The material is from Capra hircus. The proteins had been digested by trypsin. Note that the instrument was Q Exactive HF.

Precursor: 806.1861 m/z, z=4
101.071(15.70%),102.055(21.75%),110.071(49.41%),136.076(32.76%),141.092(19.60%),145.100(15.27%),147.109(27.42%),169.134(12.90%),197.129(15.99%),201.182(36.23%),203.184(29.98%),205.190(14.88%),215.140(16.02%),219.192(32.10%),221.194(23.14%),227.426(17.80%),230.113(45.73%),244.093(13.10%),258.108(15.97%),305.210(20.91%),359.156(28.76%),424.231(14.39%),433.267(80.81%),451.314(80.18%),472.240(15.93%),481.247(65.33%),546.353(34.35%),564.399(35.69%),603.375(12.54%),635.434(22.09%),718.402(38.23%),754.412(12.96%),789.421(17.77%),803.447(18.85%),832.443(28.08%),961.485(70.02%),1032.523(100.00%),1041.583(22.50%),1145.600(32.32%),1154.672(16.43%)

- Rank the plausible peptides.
  (+304.21)-QLGDNEAITQEIVGSAHLENYALK(+304.21)
Confidence: high

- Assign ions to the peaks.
  101.071 [imm. Q] | 102.055 [imm. E] | 110.071 [imm. H] | 136.076 [imm. Y] | 197.129 [internal-IT-H2O] | 215.140 [internal-IT] | 230.113 [internal-TQ] | 244.093 [internal-NE] | 258.108 [internal-QE] | 305.210 [whole tag] | 359.156 [internal-TQE] | 433.267 [b1+] | 451.314 [y1+] | 472.240 [internal-ITQE] | 546.353 [b2+] | 564.399 [y2+] | 603.375 [b3+] | 635.434 [y3+] | 718.402 [b4+] | 754.412 [y18+++] | 803.447 [y12++] | 832.443 [b5+] | 961.485 [b6+] | 1032.523 [b7+] | 1041.583 [y6+] | 1145.600 [b8+] | 1154.672 [y7+]

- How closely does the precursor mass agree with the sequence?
  -1.1 ppm, based on a calculated m/z of 806.1870.

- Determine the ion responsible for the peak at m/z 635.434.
  m/z 635.434 corresponds to y3+, i.e. the last 3 residues (ALK), charge 1+.

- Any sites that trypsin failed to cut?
  Zero missed sites.